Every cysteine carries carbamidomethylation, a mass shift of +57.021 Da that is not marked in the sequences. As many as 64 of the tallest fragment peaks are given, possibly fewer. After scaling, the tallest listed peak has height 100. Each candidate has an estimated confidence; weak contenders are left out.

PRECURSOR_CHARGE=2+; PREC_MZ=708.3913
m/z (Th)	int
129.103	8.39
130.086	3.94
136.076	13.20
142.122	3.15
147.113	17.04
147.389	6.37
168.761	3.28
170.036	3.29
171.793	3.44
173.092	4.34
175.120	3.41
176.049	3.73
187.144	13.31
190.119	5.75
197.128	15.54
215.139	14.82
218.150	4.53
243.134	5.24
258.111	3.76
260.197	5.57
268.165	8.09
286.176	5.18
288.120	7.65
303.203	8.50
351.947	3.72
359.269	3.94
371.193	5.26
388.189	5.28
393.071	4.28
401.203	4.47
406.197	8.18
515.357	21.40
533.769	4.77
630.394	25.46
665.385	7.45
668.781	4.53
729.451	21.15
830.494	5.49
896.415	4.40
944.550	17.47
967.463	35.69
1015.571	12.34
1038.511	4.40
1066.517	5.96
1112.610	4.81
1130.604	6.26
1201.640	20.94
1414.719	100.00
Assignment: LTADANTVN[Deamidated]GVVIK, 99%
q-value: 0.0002
Precursor neutral mass: 1414.768 Da
Order not shown by the fragments: L1-T2, V8-N9, G10-V11
Matched peaks: y1-H2O at 129.103 | y1-NH3 at 130.086 | y1 at 147.113 | int(TA) at 173.092 | a2 at 187.144 | b2-H2O at 197.128 | b2 at 215.139 | int(ADA) at 258.111 | y2 at 260.197 | b3-H2O at 268.165 | b3 at 286.176 | int(TAD) at 288.120 | y3 at 359.269 | int(VN[Deamidated]GV) at 371.193 | b4 at 401.203 | y5 at 515.357 | y7 at 729.451 | y8 at 830.494 | y9 at 944.550 | y10 at 1015.571 | y11 at 1130.604 | y12 at 1201.640

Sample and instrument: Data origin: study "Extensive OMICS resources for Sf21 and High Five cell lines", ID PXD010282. Species listed for the study: Spodoptera frugiperda and Trichoplusia ni. Conditions of this sample: strain: High Five; material: cells; extract: tryptic peptides, high pH reversed-phase prefractionated; method: MaxQuant Andromeda peak list, HCD FTMS. The protein sample was treated with trypsin for digestion. Processing: isotope clusters collapsed and converted to charge 1; other peaks left as measured.